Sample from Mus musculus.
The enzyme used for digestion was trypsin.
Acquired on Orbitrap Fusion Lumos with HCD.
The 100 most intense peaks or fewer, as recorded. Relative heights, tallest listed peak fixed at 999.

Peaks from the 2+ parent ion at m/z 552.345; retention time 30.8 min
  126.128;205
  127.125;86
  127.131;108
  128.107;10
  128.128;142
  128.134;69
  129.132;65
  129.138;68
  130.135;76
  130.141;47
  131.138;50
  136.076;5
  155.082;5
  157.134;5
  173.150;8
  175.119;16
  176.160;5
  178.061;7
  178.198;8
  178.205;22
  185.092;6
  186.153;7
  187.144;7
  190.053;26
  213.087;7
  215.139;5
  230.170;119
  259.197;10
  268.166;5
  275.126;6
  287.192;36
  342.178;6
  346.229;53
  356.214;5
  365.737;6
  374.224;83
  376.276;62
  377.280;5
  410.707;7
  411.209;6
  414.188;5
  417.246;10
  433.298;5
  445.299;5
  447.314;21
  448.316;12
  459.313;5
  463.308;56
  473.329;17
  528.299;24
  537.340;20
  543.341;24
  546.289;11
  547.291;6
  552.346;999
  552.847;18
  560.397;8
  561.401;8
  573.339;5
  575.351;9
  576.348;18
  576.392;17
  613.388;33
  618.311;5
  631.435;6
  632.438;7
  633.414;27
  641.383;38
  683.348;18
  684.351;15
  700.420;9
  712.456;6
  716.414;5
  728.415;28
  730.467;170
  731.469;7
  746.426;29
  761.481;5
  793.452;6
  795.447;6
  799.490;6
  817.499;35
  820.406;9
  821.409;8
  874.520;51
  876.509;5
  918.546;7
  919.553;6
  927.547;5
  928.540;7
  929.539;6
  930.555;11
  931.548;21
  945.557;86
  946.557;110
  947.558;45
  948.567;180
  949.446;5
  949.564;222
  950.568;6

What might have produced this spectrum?
[+229.1629]-GSPGLSK[+229.1629]
Estimated probability: 99%
Other contenders: nothing close

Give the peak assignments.
552.346 (prec(2+)) | 126.128 (reporter) | 730.467 (y5) | 128.128 (reporter) | 230.170 (intact tag) | 127.131 (reporter) | 127.125 (reporter) | 374.224 (b2) | 130.135 (reporter) | 128.134 (reporter) | 129.138 (reporter) | 129.132 (reporter) | 376.276 (y1) | 463.308 (y2) | 346.229 (a2) | 131.138 (reporter) | 130.141 (reporter) | 641.383 (b5) | 287.192 (b1) | 817.499 (y6) | 613.388 (a5) | 728.415 (b6) | 633.414 (y4) | 528.299 (b4) | 543.341 (prec-18(2+)) | 552.847 (prec(2+) 13C) | 576.392 (y3) | 259.197 (a1) | 700.420 (a6) | 731.469 (y5 13C) | 365.737 (y5(2+)) | 712.456 (y5-18) | 799.490 (y6-18) | 268.166 (internal PGL) | 356.214 (b2-18) | 445.299 (y2-18) | 377.280 (y1 13C)

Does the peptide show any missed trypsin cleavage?
The peptide contains none.

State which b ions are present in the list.
b1, b2, b4, b5 and b6.

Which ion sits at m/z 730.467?
That's y5 at m/z 730.467, in other words the last 5 residues (PGLSK), charge 1+.

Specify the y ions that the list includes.
y1, y2, y3, y4, y5 and y6.